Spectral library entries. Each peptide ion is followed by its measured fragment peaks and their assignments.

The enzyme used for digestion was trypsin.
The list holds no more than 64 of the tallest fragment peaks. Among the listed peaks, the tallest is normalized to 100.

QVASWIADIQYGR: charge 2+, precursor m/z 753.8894
120.081 13
129.098 42
136.075 15 imm(Y)
143.117 5
147.106 9
159.091 26 imm(W)
171.103 7
174.156 23
175.107 8
183.115 27
187.108 9
200.139 51 a_2
201.135 7
210.123 12 b_2-H2O
213.088 5
228.133 25 b_2
246.122 5 int SW-CO
260.139 5
270.109 8
274.119 6 int SW
281.158 11 b_3-H2O
288.151 6
299.179 14
327.142 6
341.161 7
369.174 7 b_4-NH3
395.203 9 y_3
412.181 8
473.270 6
511.253 6
523.259 12 y_4
537.244 15
554.268 10 b_5-H2O
572.283 5 b_5
615.306 6
625.312 8
636.349 47 y_5
643.306 12
653.304 7
661.334 14
667.347 7 b_6-H2O
671.320 10
681.361 6
683.355 18
689.338 16
700.320 5
707.342 20
717.333 11
735.349 27
751.372 31 y_6
763.488 12
777.426 10
822.408 100 y_7
876.494 8
935.496 83 y_8
974.581 11
1121.577 39 y_9
1208.607 61 y_10
1261.628 5 y_11-H2O
1279.643 91 y_11
1292.690 8
1389.702 6
1406.746 8
1488.754 33
Posterior probability: 99%